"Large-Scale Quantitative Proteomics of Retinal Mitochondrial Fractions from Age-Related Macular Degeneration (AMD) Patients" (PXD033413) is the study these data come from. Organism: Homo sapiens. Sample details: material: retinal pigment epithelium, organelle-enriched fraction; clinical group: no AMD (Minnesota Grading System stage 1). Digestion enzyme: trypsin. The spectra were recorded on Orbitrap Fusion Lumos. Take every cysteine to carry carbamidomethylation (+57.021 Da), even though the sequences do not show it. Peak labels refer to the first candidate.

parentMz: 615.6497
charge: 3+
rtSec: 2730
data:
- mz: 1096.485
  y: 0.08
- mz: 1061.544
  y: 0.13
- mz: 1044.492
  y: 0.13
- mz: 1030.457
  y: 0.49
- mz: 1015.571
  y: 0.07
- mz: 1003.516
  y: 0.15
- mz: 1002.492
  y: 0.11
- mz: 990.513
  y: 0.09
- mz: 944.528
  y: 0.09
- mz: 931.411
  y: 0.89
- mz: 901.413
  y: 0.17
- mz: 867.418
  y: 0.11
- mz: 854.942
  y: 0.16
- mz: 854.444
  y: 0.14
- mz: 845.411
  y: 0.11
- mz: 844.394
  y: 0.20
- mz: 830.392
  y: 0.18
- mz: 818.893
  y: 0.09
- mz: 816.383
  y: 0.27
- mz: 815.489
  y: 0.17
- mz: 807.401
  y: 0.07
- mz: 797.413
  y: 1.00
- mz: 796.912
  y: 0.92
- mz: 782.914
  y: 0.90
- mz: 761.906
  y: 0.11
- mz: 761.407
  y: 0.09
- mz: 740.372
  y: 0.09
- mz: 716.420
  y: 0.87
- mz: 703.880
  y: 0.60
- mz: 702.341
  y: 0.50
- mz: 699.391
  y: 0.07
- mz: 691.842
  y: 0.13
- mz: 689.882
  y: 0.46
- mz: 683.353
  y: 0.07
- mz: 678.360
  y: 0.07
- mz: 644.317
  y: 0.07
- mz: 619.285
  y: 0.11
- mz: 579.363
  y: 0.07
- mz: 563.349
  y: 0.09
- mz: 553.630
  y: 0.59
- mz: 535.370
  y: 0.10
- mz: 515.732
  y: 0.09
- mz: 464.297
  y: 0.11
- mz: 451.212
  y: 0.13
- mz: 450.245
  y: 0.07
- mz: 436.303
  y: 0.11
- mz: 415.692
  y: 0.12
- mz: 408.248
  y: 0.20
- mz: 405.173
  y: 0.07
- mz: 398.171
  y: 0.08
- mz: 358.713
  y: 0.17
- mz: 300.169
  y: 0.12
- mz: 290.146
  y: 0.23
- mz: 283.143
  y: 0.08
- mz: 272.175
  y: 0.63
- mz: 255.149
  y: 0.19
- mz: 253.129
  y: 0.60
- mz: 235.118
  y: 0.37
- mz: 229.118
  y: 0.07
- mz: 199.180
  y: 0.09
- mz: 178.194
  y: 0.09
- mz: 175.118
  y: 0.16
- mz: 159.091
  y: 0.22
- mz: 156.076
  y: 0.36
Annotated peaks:
| m/z | ion |
|---|---|
| 156.076 | y1 |
| 253.129 | y2 |
| 716.420 | y6 |
| 358.713 | y6²⁺ |
| 815.489 | y7 |
| 408.248 | y7²⁺ |
| 944.528 | y8 |
| 1015.571 | y9 |
| 678.360 | y12²⁺ |
| 553.630 | y14³⁺ |
| 619.285 | b5 |
| 415.692 | b7²⁺ |
| 901.413 | b8 |
| 451.212 | b8²⁺ |
| 1030.457 | b9 |
| 515.732 | b9²⁺ |
| 691.842 | b12²⁺ |
| 740.372 | b13²⁺ |
| 796.912 | b14²⁺ |
| 235.118 | y2-H2O |
| 699.391 | y6-NH3 |
| 464.297 | internal PRPI |
| 797.413 | b14²⁺ M+1 |
Rank 1: ADFREPNAEVPRPIPH
Confidence: 0.99
PTMs: none; Molecular formula: C82H125N25O24; Calculated mass: 1843.9329 Da; Error: -3.1 ppm; Share of listed intensity explained: 46%; Bond coverage: 11 of 15; From protein: OCIA domain-containing protein 1 (OCIAD1, Q9NX40); Residues: 5-20; Organism: Homo sapiens; Observed mass: 1843.927 Da; Peptide ends: one end was not made by the enzyme; Residues the ladder does not order: A1-D2, F3-R4, P6-N7, P11-R12